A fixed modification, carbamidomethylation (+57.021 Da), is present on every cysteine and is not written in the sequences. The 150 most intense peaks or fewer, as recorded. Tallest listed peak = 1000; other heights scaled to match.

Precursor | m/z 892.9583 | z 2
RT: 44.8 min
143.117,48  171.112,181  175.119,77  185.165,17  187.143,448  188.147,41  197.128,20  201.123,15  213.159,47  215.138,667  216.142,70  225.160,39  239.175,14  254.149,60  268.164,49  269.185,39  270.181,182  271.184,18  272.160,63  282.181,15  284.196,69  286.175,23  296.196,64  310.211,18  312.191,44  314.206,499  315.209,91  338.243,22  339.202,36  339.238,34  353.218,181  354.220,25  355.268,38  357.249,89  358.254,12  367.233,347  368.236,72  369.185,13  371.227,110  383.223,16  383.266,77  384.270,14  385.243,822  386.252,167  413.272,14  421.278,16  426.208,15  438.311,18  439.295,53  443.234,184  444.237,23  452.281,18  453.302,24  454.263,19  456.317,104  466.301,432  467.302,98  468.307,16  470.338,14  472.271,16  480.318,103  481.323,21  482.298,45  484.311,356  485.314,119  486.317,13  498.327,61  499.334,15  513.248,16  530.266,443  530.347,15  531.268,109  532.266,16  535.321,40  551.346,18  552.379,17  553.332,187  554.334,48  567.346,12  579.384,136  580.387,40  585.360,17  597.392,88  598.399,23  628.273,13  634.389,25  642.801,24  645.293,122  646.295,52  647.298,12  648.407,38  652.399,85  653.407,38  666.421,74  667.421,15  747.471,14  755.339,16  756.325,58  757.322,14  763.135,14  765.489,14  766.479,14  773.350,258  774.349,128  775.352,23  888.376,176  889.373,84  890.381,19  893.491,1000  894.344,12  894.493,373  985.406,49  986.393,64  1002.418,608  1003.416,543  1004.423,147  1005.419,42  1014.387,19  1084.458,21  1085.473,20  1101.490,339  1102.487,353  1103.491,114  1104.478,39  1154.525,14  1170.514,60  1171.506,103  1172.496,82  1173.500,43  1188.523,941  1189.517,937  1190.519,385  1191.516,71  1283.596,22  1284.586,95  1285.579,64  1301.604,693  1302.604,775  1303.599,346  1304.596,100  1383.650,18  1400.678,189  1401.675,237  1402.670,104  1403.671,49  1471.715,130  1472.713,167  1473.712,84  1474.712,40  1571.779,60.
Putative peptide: TIVAVLSVNDQDSGPNR
Confidence: almost certain, 99%
Modifications: none
Molecular formula: C74H125N23O28
Monoisotopic mass: 1783.9064 Da
Share of listed intensity explained: 80%
Cleavages seen: 13 of 16
Source protein: Protocadherin alpha-C2 (PCDHAC2, Q9Y5I4)
Residues: 382-398
Measured neutral mass: 1783.902 Da
Order not fixed by the main ion series: T1-I2, G14-N16
Fragment annotation: y11 at 1188.523 | y11 13C at 1189.517 | b4 at 385.243 | y12 13C at 1302.604 | y12 at 1301.604 | b2 at 215.138 | y9 at 1002.418 | y9 13C at 1003.416 | b3 at 314.206 | a2 at 187.143 | y5 at 530.266 | b5-H2O at 466.301 | y11 13C2 at 1190.519 | b5 at 484.311 | y10 13C at 1102.487 | b4-H2O at 367.233 | y12 13C2 at 1303.599 | y10 at 1101.490 | y7 at 773.350 | y13 13C at 1401.675 | y13 at 1400.678 | y4 at 443.234 | int VAV at 270.181 | int VA at 171.112 | y8 at 888.376 | y14 13C at 1472.713 | y9 13C2 at 1004.423 | b6-H2O at 579.384 | y14 at 1471.715 | y7 13C at 774.349 | y6 at 645.293 | b5 13C at 485.314 | y10 13C2 at 1103.491 | int AVLS at 371.227 | y5 13C at 531.268 | a5 at 456.317 | y13 13C2 at 1402.670 | y12 13C3 at 1304.596 | b5-H2O 13C at 467.302 | y12-NH3 at 1284.586 | b3 13C at 315.209 | a4 at 357.249 | b6 at 597.392 | y14 13C2 at 1473.712 | y8 13C at 889.373 | int IVAV at 383.266 | y1 at 175.119 | b7-H2O at 666.421 | b4-H2O 13C at 368.236 | y11 13C3 at 1191.516 | b2 13C at 216.142 | int IVA at 284.196 | y12-NH3 13C at 1285.579 | b3-H2O at 296.196 | y11-H2O at 1170.514 | y7-NH3 at 756.325 | y6 13C at 646.295 | y13 13C3 at 1403.671 | int VA-CO at 143.117 | int IV at 213.159 | y9 13C3 at 1005.419 | a2 13C at 188.147 | y14 13C3 at 1474.712 | b6-H2O 13C at 580.387 | y4 13C at 444.237 | y7 13C2 at 775.352 | b6 13C at 598.399 | y12-H2O at 1283.596 | y10-NH3 at 1084.458 | b2-H2O at 197.128 | y8 13C2 at 890.381 | int VAV 13C at 271.184 | y13-NH3 at 1383.650 | int IV-CO at 185.165 | y5 13C2 at 532.266 | y7-H2O at 755.339 | b5-H2O 13C2 at 468.307 | b7-H2O 13C at 667.421 | int LS at 201.123 | y4-NH3 at 426.208 | y7-NH3 13C at 757.322 | b8-H2O at 765.489 | int IVAV 13C at 384.270 | y6-NH3 at 628.273 | b5 13C2 at 486.317 | y3-NH3 at 369.185 | a4 13C at 358.254 | y6 13C2 at 647.298

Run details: organism=Homo sapiens. Precursor fragmentation: HCD.